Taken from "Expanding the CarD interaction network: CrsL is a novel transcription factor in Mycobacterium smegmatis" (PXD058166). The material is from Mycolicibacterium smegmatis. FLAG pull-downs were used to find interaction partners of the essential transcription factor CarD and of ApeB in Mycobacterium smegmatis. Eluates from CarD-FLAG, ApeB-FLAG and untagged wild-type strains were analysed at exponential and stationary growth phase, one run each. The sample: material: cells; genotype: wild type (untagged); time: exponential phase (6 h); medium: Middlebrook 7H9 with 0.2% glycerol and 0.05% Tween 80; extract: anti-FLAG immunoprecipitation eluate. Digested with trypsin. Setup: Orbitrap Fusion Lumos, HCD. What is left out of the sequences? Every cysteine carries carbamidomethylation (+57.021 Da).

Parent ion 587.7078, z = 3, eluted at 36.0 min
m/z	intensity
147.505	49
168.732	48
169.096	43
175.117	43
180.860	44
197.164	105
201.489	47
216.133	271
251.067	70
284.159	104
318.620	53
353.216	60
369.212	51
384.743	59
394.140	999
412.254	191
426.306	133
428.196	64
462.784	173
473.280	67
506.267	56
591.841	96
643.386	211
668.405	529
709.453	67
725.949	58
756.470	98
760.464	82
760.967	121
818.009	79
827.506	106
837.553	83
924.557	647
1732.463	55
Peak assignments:
175.117  y1 +R
473.280  y4 +NLA
643.386  y6 +AV
756.470  y7 +I
827.506  y8 +A
924.557  y9 +P
462.784  y9²⁺
668.405  y13²⁺
760.464  y15²⁺ +AI
426.306  b4
709.453  b7 +PVS
837.553  b8 +K
169.096  int PA
216.133  int SK
284.159  int PVS
353.216  int PAIA
412.254  int PVSK
760.967  y15²⁺+i
Possible sequences:
  KIAIPVSKPAIAVNLAR	very high
Elemental formula: C81H145N23O20; Theoretical neutral mass: 1760.1036 Da; Explained intensity: 61%; Bonds covered: 9 of 16; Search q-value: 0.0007; Organism: Mycolicibacterium smegmatis; Measured neutral mass: 1760.102 Da